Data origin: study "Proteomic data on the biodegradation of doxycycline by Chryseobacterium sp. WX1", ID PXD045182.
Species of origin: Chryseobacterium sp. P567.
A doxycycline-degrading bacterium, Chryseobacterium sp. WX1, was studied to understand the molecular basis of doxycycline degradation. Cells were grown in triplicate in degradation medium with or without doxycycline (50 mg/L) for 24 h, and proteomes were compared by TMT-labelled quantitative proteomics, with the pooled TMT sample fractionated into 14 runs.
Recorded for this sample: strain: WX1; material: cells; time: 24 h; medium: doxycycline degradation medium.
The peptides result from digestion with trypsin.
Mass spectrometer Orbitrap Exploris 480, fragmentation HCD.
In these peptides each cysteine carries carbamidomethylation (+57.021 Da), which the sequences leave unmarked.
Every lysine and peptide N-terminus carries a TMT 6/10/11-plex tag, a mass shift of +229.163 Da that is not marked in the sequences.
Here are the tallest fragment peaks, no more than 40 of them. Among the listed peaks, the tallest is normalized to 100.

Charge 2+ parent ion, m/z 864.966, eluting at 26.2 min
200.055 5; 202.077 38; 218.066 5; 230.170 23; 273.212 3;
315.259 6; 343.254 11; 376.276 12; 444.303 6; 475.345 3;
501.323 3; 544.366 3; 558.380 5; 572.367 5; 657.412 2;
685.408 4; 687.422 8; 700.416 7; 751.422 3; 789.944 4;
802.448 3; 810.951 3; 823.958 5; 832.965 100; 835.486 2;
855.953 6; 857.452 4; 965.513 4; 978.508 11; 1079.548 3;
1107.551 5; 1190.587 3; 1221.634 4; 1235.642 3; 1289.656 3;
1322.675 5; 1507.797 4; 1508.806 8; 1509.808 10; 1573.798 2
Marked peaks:
230.17: whole tag
315.26: a1
343.25: b1
376.28: y1
444.30: b2
475.35: y2
501.32: b3
558.38: y3-CH4SO
687.42: y4-CH4SO
700.42: b5
751.42: y4
802.45: y5-CH4SO
832.97: p-CH4SO++
855.95: p-H2O++
965.51: y6-CH4SO
978.51: b7
1107.55: b8
1190.59: b9-CH4SO
1221.63: y9-CH4SO
1289.66: b10-CH4SO
1322.68: y10-CH4SO
First choice: LTGAQYDEM[+15.9949]VK
Estimated confidence: 99%
Modified residues: oxidation on M9; Matched intensity: 67%; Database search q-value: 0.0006; Source protein: Uncharacterized protein (EU348_15490, A0A411DQ99); Measured neutral mass: 1727.917 Da; Residues the ladder does not order: A4-Q5, Y6-D7